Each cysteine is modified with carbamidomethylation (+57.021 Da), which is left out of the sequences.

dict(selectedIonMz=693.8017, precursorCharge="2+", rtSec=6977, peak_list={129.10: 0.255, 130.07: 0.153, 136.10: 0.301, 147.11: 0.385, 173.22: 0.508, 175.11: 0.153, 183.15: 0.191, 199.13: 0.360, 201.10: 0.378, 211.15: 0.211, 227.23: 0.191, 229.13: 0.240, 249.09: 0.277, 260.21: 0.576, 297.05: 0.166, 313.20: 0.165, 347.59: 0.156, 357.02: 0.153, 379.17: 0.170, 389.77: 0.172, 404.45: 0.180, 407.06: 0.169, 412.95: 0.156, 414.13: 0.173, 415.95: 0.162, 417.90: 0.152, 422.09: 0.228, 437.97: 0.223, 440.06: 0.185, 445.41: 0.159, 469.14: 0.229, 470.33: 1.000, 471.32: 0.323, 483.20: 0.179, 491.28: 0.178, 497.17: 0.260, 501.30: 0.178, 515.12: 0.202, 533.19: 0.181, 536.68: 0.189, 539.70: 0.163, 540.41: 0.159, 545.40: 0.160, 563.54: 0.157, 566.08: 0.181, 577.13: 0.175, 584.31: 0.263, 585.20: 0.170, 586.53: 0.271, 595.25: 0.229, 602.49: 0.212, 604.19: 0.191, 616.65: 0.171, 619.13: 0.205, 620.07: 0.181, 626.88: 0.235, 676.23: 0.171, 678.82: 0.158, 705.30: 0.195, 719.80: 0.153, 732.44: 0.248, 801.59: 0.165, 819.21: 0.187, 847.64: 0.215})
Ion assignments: y1 at 147.11, y2 at 260.21, y4 at 470.33, y6 at 732.44, b2 at 201.10, y1-H2O at 129.10, b2-H2O at 183.15, b4-H2O at 407.06, b8-H3PO4 at 819.21, a2 at 173.22, y4 isotope at 471.32
Possible identities: {"AES(ph)GDDFDPILK": 0.99}
Molecular formula: C57H88N13O25P | Error: +9.8 ppm | Intensity explained: 29% | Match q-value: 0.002 | Protein match: DNA repair protein KRE29 (KRE29, P40026) | Protein positions: 79-90 | Species: Saccharomyces cerevisiae | Precursor neutral mass: 1385.589 Da

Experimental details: The origin of the sample is Saccharomyces cerevisiae. The proteins were cleaved with trypsin. Mass spectrometer used: Orbitrap Fusion Lumos. Low-resolution MS/MS; allow 0.5 m/z on fragment masses.